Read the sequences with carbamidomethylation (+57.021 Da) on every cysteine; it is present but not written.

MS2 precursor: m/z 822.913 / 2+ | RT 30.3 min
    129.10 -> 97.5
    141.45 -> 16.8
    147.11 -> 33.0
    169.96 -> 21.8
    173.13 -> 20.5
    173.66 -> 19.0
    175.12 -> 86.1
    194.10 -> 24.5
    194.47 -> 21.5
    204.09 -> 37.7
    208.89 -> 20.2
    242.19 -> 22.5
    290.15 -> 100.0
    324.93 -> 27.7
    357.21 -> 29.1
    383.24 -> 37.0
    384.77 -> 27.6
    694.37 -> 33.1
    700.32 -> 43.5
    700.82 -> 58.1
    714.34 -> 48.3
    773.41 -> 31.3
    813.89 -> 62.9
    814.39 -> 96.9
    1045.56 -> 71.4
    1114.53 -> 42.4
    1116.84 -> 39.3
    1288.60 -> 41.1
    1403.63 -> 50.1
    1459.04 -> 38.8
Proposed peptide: KIDESSLTGESDHVK
Match confidence: 0.99
Molecular formula: C68H113N19O28
Monoisotopic mass: 1643.8002 Da
Bonds covered: 7 of 14
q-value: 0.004
Neutral mass: 1643.811 Da
Termini: one end was not made by the enzyme
Order not shown by the fragments: K1-I2, E4-L7, T8-G9, E10-D12
Peak identities: 129.10 [y1-H2O], 147.11 [y1], 242.19 [b2], 357.21 [b3], 383.24 [y3], 700.32 [b13++], 700.82 [b13++ isotope], 714.34 [y6], 773.41 [b7], 813.89 [parent-H2O++], 814.39 [parent-NH3++], 1288.60 [y12], 1403.63 [y13]

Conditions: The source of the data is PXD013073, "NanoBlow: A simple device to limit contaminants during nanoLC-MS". The sample material stems from Mus musculus. The study tests a simple gas-curtain device (NanoBlow) that keeps contaminant ions out of the mass spectrometer inlet during nanoLC-MS. A mouse brain tryptic digest was injected repeatedly at two peptide loads to follow contaminant build-up and peptide identifications over many injections. Whole mouse brain lysed in SDC, reduced/alkylated, trypsin digested, HLB-SPE cleanup; Easy-nLC 1000 with 7 cm C18-AQ column, 12 or 120 min gradients, Q Exactive positive mode, top-15 DDA HCD. Sample details: material: brain tryptic digest; dose: 100 ng peptide injected. Digestion of the proteins employed trypsin. Instrument used: Q Exactive. Fragmentation used: HCD.